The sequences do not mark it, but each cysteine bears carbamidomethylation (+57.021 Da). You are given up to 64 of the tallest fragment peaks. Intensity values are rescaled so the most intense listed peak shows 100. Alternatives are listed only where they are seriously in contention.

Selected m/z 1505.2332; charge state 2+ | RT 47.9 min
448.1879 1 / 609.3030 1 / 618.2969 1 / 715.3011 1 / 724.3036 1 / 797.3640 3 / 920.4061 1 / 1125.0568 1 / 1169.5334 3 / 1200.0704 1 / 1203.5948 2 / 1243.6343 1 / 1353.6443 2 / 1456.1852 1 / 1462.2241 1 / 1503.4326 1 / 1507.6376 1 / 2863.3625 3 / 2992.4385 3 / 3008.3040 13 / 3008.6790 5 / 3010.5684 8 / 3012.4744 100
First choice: SHCIAEVEKDAIPENLPPLTADFAEDK
Match confidence: low, 60%
Other candidates: something else [low, 40%]
Neutral mass: 3008.452 Da
Labelled peaks: 1203.5948 y11+ | 797.3640 b7+ | 1169.5334 b10+ | 1353.6443 b12+ | 2863.3625 b26+

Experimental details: The sample is from Chryseobacterium nematophagum. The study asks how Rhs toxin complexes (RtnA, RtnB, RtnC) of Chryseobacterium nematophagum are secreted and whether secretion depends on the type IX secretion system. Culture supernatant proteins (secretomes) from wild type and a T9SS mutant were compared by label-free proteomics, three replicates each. Sample details: material: culture supernatant (secreted proteins); time: overnight culture; extract: TCA precipitation. Enzymatic digestion was performed using trypsin. These spectra were measured on timsTOF HT.